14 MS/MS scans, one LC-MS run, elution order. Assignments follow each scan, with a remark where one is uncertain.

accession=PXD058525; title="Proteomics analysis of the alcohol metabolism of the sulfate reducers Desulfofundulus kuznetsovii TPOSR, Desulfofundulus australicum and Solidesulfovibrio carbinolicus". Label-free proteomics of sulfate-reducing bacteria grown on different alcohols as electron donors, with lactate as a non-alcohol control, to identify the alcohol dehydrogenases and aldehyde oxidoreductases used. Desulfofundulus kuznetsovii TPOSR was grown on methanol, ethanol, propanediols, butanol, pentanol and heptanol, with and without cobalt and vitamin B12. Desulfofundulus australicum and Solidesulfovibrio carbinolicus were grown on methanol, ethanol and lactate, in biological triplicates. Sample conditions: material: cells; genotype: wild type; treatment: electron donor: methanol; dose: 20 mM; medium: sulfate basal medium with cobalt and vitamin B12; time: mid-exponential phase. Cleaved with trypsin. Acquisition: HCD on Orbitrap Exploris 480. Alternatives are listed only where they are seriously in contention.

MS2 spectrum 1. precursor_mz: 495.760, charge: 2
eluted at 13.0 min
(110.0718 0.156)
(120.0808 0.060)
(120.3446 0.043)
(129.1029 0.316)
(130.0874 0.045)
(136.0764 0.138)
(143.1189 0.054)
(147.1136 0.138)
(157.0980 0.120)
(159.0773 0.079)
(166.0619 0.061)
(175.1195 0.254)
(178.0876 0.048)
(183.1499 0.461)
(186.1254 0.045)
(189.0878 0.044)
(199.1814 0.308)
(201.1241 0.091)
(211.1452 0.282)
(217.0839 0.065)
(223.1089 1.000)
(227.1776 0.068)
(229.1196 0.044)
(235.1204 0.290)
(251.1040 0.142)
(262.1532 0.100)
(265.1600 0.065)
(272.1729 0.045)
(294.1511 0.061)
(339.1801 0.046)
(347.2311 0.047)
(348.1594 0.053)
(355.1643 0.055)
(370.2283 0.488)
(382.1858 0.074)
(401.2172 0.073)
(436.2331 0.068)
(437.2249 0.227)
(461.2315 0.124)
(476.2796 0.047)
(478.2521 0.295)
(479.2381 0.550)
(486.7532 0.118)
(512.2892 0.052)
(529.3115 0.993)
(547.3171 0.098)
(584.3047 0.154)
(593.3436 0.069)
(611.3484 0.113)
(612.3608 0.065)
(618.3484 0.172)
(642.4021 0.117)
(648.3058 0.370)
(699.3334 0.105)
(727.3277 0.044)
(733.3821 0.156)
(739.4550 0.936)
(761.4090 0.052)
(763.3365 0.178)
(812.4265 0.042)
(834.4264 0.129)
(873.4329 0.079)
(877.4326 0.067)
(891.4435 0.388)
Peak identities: a(2) (129.1029), y(1)-17 (130.0874), y(1) (147.1136), b(2) (157.0980), y(3) (347.2311), b(4)-18 (355.1643), y(9)-18(2+) (437.2249), y(4) (476.2796), precursor-18(2+) (486.7532), y(5) (547.3171), y(6) (618.3484), y(7) (733.3821), y(8) (834.4264), y(9)-18 (873.4329), y(9) (891.4435)
Best candidate: VGTDAAESIK - very strong, 99%
Measured neutral mass: 989.505 Da
Probably mixed in: SYPLPERK (2+, m/z 495.28): b(2) (251.1040), b(3) (348.1594), y(4) (529.3115), y(5) (642.4021), y(6) (739.4550)

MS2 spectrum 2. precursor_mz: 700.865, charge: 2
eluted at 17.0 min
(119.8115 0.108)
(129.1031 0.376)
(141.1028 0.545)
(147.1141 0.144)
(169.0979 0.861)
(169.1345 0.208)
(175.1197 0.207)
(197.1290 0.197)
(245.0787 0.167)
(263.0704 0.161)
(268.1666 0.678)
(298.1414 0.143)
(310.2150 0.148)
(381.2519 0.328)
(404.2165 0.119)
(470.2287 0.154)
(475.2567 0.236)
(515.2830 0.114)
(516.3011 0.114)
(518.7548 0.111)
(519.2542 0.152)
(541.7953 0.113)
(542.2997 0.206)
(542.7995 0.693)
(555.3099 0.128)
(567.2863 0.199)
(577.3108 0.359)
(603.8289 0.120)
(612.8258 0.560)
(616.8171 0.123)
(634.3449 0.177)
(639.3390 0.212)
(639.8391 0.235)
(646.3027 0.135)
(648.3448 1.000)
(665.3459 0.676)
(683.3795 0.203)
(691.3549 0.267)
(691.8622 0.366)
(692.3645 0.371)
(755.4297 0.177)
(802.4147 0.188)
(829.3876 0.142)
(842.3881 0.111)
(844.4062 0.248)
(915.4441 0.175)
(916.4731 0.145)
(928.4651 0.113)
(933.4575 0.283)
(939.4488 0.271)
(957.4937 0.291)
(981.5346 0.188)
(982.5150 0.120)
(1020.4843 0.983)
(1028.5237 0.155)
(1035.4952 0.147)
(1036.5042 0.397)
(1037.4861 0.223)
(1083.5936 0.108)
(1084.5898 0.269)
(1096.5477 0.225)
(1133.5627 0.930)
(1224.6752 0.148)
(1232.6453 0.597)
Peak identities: a(2) (141.1028), b(2) (169.0979), int(PV-28) (169.1345), int(PV) (197.1290), int(ED) (245.0787), b(3) (268.1666), int(PVL) (310.2150), b(4) (381.2519), int(PEDK) (470.2287), y(10)(2+) (567.2863), b(11)-18(2+) (603.8289), b(11)(2+) (612.8258), y(11)(2+) (616.8171), b(12)-18(2+) (639.3390), b(12)-17(2+) (639.8391), y(6) (646.3027), b(12)(2+) (648.3448), y(12)(2+) (665.3459), precursor-18(2+) (691.8622), precursor-18(2+) M+1 (692.3645), b(7) (755.4297), y(7) (802.4147), y(8)-18 (915.4441), y(8) (933.4575), b(9) (981.5346), y(9) (1020.4843), b(10) (1096.5477), y(10) (1133.5627), y(11) (1232.6453)
Best candidate: APVLSMRPEDKAS - very strong, 99%
Measured neutral mass: 1399.715 Da

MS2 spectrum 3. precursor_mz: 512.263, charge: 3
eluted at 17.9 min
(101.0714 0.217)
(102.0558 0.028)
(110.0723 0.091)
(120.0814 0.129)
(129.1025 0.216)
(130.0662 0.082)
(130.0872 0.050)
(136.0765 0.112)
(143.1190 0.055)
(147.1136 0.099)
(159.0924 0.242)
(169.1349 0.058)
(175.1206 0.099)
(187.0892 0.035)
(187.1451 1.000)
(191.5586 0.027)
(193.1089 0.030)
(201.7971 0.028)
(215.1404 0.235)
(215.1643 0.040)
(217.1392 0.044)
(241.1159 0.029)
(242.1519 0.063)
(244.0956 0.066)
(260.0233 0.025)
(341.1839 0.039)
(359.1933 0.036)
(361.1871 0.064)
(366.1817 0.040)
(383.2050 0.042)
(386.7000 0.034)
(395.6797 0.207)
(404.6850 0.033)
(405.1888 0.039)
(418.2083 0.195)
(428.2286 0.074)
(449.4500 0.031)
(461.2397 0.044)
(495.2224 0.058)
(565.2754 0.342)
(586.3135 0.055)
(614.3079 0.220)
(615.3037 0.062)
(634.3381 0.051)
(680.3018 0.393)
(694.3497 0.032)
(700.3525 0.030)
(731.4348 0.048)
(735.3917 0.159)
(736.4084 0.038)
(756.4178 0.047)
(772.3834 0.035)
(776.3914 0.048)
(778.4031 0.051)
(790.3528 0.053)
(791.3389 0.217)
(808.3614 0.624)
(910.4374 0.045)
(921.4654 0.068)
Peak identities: imm. E (102.0558), y(1)-18 (129.1025), y(2)-17(2+) (130.0662), y(1)-17 (130.0872), y(1) (147.1136), imm. W (159.0924), y(3)-18 (359.1933), b(4) (428.2286), y(7)(2+) (461.2397), a(5) (586.3135), b(5) (614.3079), y(5) (634.3381), y(6) (735.3917), y(7) (921.4654)
Best candidate: RAEAWWTEKTEK - strong, 90%
Measured neutral mass: 1533.767 Da
Probably mixed in: TLQDFGGER (2+, m/z 511.75): y(1) (175.1206), b(2) (215.1404), y(3) (361.1871), y(4) (418.2083), y(5) (565.2754), y(6) (680.3018), y(7) (808.3614)

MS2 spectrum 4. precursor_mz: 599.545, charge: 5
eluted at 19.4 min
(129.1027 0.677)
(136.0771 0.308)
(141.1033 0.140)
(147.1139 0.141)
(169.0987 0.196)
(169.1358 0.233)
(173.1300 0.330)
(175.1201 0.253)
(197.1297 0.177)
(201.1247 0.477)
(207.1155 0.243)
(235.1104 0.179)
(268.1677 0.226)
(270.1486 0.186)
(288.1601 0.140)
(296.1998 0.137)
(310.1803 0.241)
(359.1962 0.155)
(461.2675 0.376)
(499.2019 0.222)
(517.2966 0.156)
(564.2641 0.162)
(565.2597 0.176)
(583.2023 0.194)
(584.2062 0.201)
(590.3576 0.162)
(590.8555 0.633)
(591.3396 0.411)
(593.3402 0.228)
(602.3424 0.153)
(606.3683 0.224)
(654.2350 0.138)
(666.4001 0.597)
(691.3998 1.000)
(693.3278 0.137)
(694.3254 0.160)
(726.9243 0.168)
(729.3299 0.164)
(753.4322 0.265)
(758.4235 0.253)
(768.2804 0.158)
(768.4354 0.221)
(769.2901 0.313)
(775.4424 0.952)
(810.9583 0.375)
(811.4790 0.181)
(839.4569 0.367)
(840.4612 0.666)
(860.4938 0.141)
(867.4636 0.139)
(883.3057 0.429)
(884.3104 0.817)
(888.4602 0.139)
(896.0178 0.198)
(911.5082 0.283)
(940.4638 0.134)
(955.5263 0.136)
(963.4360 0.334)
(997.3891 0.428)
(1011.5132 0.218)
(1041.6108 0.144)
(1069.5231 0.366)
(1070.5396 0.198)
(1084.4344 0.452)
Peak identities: y(1)-18 (129.1027), y(1) (147.1139), int(PAV) (268.1677), int(PVV) (296.1998), int(ETK) (359.1962), y(13)(3+) (461.2675), y(15)(3+) (517.2966), y(11)(2+) (593.3402), b(13)(2+) (602.3424), y(13)(2+) (691.3998), y(14)(2+) (726.9243), y(7) (758.4235), b(8) (768.4354), y(15)(2+) (775.4424), y(16)(2+) (810.9583), b(9) (839.4569), b(27)(3+) (840.4612), y(17)(2+) (860.4938), y(18)(2+) (896.0178)
Best candidate: AETKPAVAAPAPVAVAPAPVVAEKPDATARK - strong, 90%
Measured neutral mass: 2992.689 Da

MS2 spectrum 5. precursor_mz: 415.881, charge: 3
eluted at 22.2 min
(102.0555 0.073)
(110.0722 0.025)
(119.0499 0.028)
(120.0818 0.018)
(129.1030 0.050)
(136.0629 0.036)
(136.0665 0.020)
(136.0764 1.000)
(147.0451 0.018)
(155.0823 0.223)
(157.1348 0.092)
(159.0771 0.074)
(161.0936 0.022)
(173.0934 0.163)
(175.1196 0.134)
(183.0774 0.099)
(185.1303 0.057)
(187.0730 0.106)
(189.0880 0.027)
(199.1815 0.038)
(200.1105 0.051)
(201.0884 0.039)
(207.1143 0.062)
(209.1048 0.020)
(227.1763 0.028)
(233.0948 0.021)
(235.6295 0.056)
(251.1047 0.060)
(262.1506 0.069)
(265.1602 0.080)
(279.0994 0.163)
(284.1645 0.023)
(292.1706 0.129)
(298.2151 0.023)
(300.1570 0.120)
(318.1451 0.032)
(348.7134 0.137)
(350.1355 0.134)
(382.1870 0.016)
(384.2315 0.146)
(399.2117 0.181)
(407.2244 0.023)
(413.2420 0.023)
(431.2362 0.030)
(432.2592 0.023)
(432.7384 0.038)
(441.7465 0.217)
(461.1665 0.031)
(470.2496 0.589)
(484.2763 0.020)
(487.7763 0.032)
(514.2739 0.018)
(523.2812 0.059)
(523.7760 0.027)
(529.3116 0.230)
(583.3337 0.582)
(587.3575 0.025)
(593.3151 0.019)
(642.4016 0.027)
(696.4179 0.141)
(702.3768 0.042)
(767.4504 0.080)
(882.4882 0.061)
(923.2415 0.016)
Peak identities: a(1) (102.0555), imm. H (110.0722), imm. Y (136.0764), int(AL-28) (157.1348), int(DA-28) (159.0771), a(2) (173.0934), y(1) (175.1196), b(2)-18 (183.0774), int(AL) (185.1303), int(DA) (187.0730), int(LL-28) (199.1815), y(3)(2+) (200.1105), b(2) (201.0884), int(AH) (209.1048), int(LL) (227.1763), y(4)(2+) (235.6295), int(YD-28) (251.1047), y(2) (262.1506), int(YD) (279.0994), y(5)(2+) (292.1706), int(ALL) (298.2151), int(DAL) (300.1570), y(6)(2+) (348.7134), int(AYD) (350.1355), y(3)-17 (382.1870), y(7)(2+) (384.2315), y(3) (399.2117), int(DALL) (413.2420), y(8)-18(2+) (432.7384), y(8)(2+) (441.7465), b(4)-18 (461.1665), y(4) (470.2496), y(9)-18(2+) (514.2739), y(9)(2+) (523.2812), y(5) (583.3337), y(6) (696.4179), y(7) (767.4504), y(8) (882.4882)
Best candidate: EAYDALLAHSR - very strong, 99%
Measured neutral mass: 1244.621 Da

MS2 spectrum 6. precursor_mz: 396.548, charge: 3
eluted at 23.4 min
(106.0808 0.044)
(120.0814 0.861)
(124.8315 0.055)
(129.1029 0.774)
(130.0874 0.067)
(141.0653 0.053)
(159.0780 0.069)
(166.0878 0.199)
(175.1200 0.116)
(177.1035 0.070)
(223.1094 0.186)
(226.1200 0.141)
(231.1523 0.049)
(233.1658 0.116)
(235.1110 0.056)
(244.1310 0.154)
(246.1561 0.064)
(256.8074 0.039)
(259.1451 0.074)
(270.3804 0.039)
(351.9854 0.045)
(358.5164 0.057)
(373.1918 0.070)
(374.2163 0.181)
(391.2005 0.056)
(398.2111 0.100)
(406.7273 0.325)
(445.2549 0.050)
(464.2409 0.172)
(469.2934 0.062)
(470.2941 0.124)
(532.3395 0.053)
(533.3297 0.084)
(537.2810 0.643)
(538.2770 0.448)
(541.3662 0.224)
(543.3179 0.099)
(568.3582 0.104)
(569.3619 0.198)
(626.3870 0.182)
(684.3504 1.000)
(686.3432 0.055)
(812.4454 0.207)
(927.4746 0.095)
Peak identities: imm. F (120.0814), y(1) (175.1200), a(2) (233.1658), b(4)-17(2+) (244.1310), y(2) (246.1561), y(3) (374.2163), int(FDK) (391.2005), y(6)-17(2+) (398.2111), y(6)(2+) (406.7273), y(7)(2+) (464.2409), y(4) (537.2810), y(5) (684.3504), y(6) (812.4454), y(7) (927.4746)
Best candidate: IFDKFYQAR - very strong, 99%
Measured neutral mass: 1186.622 Da

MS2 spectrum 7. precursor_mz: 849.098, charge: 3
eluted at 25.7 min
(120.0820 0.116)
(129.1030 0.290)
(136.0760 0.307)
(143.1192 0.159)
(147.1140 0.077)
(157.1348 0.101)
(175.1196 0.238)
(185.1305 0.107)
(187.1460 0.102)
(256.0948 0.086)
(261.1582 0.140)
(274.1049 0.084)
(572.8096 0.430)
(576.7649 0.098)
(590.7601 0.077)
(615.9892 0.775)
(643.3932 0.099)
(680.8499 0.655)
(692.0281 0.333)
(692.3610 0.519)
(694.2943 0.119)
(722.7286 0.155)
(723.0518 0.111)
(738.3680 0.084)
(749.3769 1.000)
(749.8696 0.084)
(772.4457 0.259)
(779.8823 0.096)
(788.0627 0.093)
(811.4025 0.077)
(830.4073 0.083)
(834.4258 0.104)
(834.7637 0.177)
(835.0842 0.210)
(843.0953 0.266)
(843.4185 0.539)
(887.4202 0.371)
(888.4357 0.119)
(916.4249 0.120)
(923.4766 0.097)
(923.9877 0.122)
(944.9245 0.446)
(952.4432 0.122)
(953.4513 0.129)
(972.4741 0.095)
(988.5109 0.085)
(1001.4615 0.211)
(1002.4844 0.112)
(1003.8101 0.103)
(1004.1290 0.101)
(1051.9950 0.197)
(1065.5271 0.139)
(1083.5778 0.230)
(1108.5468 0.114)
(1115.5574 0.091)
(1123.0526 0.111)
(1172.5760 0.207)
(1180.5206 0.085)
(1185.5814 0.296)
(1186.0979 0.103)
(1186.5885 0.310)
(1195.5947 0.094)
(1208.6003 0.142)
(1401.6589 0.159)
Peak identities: a(2) (157.1348), y(1) (175.1196), b(2) (185.1305), y(10)(2+) (572.8096), y(6) (643.3932), y(12)(2+) (680.8499), y(13)(2+) (738.3680), y(20)(3+) (749.3769), y(7) (772.4457), y(22)(3+) (811.4025), precursor-18(3+) (843.0953), precursor-17(3+) (843.4185), b(16)(2+) (887.4202), y(16)(2+) (923.4766), y(17)-17(2+) (972.4741), y(9) (988.5109), b(11) (1185.5814), b(11) M+1 (1186.5885), b(13) (1401.6589)
Best candidate: IADGDLDTRLDTDRTDEIGGLQR - strong, 90%
Measured neutral mass: 2544.272 Da

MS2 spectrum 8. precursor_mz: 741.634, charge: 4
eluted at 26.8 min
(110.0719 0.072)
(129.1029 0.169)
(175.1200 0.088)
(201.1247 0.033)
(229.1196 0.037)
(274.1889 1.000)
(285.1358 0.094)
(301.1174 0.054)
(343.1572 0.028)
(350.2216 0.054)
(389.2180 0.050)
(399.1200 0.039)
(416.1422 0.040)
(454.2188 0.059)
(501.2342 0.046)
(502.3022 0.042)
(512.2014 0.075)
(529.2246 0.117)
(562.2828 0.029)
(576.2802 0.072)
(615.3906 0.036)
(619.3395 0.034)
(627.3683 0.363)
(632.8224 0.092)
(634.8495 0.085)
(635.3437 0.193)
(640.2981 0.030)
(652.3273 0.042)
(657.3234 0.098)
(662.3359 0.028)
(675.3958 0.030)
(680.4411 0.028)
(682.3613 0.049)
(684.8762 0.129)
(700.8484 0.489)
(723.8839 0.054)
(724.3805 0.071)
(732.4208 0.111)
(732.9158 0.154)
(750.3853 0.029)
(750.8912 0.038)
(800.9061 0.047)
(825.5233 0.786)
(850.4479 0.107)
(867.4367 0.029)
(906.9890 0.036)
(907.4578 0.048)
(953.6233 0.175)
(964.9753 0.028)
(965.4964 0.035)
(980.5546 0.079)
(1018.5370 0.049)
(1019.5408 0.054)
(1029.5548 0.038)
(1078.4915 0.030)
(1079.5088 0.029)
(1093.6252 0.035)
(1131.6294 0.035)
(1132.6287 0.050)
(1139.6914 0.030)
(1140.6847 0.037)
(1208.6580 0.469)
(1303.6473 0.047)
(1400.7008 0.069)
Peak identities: imm. H (110.0719), y(1) (175.1200), b(2) (285.1358), b(7)(2+) (454.2188), b(9)(2+) (576.2802), b(10)(2+) (632.8224), y(11)(2+) (652.3273), y(5) (662.3359), b(11)(2+) (682.3613), y(12)(2+) (700.8484), b(12)-18(2+) (723.8839), b(12)-17(2+) (724.3805), y(13)(2+) (750.3853), y(13)(2+) M+1 (750.8912), y(14)(2+) (800.9061), y(15)(2+) (850.4479), y(16)(2+) (906.9890), y(9) (1078.4915), y(11) (1303.6473), y(12) (1400.7008)
Best candidate: FHKPHMEPFIVTVPPKAESEMEINR - strong, 90%
Measured neutral mass: 2962.507 Da
Probably mixed in: LDNGEKPLLLDVR (2+, m/z 741.43): b(2) (229.1196), y(2) (274.1889), y(3) (389.2180), y(4) (502.3022), y(5) (615.3906), b(6) (657.3234), y(7) (825.5233), y(8) (953.6233), b(9) (980.5546), y(10) (1139.6914), b(11) (1208.6580)

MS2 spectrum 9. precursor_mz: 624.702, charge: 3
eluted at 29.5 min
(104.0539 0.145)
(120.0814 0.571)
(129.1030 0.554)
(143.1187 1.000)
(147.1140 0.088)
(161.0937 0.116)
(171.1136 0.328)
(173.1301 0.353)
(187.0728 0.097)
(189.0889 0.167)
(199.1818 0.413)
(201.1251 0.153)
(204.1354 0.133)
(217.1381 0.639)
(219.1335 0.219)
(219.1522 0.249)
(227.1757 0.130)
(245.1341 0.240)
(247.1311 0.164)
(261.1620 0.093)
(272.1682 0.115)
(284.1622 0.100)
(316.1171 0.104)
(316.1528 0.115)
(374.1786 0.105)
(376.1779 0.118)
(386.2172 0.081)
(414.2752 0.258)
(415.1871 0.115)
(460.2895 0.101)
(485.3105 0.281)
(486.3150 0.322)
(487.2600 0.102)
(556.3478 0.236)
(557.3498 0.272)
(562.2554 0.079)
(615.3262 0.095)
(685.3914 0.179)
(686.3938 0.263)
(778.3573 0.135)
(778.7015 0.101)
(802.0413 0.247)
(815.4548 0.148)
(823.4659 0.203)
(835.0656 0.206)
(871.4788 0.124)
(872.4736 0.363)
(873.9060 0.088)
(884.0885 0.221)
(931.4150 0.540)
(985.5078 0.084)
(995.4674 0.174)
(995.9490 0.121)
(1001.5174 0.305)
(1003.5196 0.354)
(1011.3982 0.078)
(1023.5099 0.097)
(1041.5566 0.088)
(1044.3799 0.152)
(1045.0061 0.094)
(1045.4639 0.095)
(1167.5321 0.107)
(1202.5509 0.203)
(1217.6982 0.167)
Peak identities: y(1)-18 (129.1030), y(1) (147.1140), a(2) (199.1818), b(2) (227.1757), y(4) (460.2895), y(5)-17 (556.3478), y(15)(2+) (823.4659), y(16)-17(2+) (871.4788), b(10)-17 (1041.5566), y(11) (1217.6982)
Best candidate: IISDLLSTNTQLIANKK - strong, 90%
Measured neutral mass: 1871.084 Da

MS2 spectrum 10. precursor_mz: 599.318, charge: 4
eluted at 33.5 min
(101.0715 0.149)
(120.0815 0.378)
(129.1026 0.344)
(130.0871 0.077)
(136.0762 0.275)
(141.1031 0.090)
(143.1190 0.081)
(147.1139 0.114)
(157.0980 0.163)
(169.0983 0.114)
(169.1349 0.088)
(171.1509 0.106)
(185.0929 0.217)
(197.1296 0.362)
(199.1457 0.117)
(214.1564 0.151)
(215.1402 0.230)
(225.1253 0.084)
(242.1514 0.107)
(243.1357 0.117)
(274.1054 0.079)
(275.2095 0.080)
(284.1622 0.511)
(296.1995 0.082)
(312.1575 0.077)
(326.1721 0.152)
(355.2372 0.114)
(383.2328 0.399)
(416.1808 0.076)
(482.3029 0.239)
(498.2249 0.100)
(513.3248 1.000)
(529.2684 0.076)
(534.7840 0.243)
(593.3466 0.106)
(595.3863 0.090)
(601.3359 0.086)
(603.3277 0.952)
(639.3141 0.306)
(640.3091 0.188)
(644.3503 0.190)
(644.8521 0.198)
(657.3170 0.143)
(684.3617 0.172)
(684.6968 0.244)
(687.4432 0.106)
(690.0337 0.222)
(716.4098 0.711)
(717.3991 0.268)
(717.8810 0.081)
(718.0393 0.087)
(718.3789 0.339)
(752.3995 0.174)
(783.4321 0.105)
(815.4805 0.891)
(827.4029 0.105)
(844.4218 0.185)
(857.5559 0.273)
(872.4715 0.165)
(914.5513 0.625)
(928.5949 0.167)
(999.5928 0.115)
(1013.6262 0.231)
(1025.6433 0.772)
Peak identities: imm. Q (101.0715), imm. F (120.0815), y(1)-18 (129.1026), y(1)-17 (130.0871), imm. Y (136.0762), y(1) (147.1139), a(2) (215.1402), b(2)-18 (225.1253), b(2) (243.1357), y(2) (275.2095), b(3)-18 (326.1721), y(4) (601.3359), y(16)(3+) (684.3617), y(16)(3+) M+1 (684.6968), y(17)(3+) (718.0393), y(6)-17 (827.4029), y(6) (844.4218)
Best candidate: ELTPEHNKVIEFLQDYYKK - strong, 90%
Measured neutral mass: 2393.243 Da
Probably mixed in: SPVVVLPSFPR (2+, m/z 599.36): b(2) (185.0929), b(3) (284.1622), b(4) (383.2328), b(5) (482.3029), b(6) (595.3863), y(5) (603.3277), y(6) (716.4098), y(7) (815.4805), y(8) (914.5513), y(9) (1013.6262)

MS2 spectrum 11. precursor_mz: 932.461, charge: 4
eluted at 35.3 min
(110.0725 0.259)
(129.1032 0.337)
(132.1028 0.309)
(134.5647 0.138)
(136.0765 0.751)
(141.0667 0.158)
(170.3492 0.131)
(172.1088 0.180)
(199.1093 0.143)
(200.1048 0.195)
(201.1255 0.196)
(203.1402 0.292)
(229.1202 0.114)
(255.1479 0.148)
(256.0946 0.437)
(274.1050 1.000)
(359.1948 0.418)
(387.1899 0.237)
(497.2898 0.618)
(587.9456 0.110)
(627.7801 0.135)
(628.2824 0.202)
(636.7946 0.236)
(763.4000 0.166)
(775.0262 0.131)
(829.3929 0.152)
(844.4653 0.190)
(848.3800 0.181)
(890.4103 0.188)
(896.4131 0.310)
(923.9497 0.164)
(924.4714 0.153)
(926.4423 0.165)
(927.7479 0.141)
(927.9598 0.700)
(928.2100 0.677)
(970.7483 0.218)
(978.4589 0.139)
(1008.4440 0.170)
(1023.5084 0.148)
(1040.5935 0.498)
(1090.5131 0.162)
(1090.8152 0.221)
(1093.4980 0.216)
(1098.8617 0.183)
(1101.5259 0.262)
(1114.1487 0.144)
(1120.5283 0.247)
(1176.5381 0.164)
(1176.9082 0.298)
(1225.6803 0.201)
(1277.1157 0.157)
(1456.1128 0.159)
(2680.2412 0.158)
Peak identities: imm. H (110.0725), imm. Y (136.0765), y(3)(2+) (172.1088), b(2) (200.1048), int(VT) (201.1255), int(VE) (229.1202), y(2)-17 (255.1479), int(DAS-18) (256.0946), int(DAS) (274.1050), int(DASL) (387.1899), y(5) (497.2898), b(11)-18(2+) (627.7801), b(11)-17(2+) (628.2824), b(11)(2+) (636.7946), y(14)(2+) (763.4000), y(8) (844.4653), b(24)(3+) (896.4131), precursor-18(4+) (927.9598), precursor-17(4+) (928.2100), b(18)-18(2+) (978.4589), y(10) (1040.5935), b(20)(2+) (1101.5259), y(12) (1225.6803), y(24)-17(2+) (1277.1157)
Best candidate: QAYAHARPDFDVTDDASLVEHYGQPVFTVPGAPR - weak, 60%
Measured neutral mass: 3725.815 Da

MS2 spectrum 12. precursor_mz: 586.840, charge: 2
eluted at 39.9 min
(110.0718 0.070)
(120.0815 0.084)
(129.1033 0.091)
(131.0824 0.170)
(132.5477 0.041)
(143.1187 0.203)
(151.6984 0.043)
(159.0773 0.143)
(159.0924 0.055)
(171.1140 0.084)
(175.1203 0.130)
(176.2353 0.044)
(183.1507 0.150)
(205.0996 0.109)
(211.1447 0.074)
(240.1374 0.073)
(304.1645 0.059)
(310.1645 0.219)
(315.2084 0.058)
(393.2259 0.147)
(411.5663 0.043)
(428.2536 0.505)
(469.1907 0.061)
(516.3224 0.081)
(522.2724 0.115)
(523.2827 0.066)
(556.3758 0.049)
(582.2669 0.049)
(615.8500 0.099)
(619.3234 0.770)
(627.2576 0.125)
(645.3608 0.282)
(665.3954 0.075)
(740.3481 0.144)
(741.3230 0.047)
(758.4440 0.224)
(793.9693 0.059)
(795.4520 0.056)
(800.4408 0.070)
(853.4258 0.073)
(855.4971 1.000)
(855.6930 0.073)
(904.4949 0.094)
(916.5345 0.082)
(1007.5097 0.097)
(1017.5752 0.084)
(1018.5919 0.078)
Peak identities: imm. F (120.0815), y(1) (175.1203), b(2) (205.0996), y(2) (304.1645), y(7)(2+) (428.2536), y(4) (516.3224), y(5) (645.3608), y(6) (758.4440), y(7) (855.4971)
Best candidate: FGIPLEVLER - very strong, 99%
Measured neutral mass: 1171.665 Da
Probably mixed in: SAAMEHILATLPEFAR (3+, m/z 586.31): b(2) (159.0773), y(3) (393.2259), y(4) (522.2724), y(5) (619.3234), b(6) (627.2576), b(7) (740.3481), b(8) (853.4258), y(8) (904.4949), y(9) (1017.5752)

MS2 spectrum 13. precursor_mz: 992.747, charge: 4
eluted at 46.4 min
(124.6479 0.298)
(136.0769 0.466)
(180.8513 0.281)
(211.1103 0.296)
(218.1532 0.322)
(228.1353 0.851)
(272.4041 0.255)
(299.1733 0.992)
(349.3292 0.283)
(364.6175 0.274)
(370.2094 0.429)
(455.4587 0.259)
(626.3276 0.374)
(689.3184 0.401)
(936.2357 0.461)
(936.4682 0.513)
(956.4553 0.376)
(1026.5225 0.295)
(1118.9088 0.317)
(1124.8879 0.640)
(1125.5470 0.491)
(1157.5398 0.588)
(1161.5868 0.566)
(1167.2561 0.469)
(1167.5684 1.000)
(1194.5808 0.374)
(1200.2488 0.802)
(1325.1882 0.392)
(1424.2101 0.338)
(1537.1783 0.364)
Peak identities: imm. Y (136.0769), b(2)-17 (211.1103), y(2) (218.1532), b(2) (228.1353), b(3) (299.1733), b(4) (370.2094), y(6) (626.3276), y(12)(2+) (689.3184), y(10) (1157.5398), y(31)(3+) (1167.2561), y(32)(3+) (1200.2488)
Best candidate: LNAAVQSVIQEIIKEHDAVVFNGDGYSEEWHAEAAK - weak, 60%
Measured neutral mass: 3966.959 Da

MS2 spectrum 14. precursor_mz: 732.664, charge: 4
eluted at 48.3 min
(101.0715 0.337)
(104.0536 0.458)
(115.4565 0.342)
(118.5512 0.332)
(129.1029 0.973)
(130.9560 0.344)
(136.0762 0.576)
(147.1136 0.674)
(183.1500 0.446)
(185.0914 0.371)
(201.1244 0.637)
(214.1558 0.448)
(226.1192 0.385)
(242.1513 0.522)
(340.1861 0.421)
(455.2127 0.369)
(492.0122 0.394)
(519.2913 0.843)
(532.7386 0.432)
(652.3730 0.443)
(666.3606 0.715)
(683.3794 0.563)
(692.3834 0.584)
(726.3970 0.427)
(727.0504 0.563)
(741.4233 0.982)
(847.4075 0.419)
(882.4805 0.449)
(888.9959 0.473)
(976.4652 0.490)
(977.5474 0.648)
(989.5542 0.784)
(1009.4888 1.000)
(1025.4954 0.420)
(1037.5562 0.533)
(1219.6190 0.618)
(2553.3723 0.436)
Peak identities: imm. M (104.0536), y(1)-18 (129.1029), imm. Y (136.0762), y(1) (147.1136), b(6)-18 (652.3730), b(13)-18(2+) (683.3794), b(13)(2+) (692.3834), b(7) (741.4233), y(15)(2+) (888.9959), y(18)(2+) (1037.5562)
Best candidate: KEDIALALPSIMTTLEKHEALYLLSK - weak, 60%
Measured neutral mass: 2926.627 Da